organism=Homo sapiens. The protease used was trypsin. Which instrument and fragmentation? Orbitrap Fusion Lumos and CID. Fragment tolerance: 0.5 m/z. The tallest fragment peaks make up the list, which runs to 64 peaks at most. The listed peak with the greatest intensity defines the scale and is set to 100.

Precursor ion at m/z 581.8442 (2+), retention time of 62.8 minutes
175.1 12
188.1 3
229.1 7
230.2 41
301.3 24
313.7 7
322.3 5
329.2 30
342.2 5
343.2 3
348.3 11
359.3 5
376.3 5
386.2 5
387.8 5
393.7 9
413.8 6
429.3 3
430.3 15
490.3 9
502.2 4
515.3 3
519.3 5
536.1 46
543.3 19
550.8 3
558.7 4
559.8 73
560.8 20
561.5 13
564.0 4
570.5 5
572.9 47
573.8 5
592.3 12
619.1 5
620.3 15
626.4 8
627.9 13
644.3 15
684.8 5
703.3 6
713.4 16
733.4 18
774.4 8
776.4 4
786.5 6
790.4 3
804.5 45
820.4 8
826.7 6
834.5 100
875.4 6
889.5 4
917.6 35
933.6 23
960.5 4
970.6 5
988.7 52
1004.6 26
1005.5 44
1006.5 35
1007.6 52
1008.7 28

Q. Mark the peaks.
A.
175.1 y1 +R
359.3 y3 +LA
519.3 y4 +C[Carbamidomethyl]
620.3 y5 +T
733.4 y6 +L
834.5 y7 +T
329.2 b1 +[TMT6plex]-V
430.3 b2 +T
543.3 b3 +L
644.3 b4 +T
804.5 b5 +C[Carbamidomethyl]
917.6 b6 +L
988.7 b7 +A
229.1 y2-NH3
342.2 y3-NH3
502.2 y4-NH3
626.4 b4-H2O
786.5 b5-H2O
970.6 b7-H2O
301.3 a1
515.3 a3
572.9 parent-H2O 2+

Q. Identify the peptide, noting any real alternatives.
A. [TMT6plex]-VTLTC[Carbamidomethyl]LAR
Confidence: 99%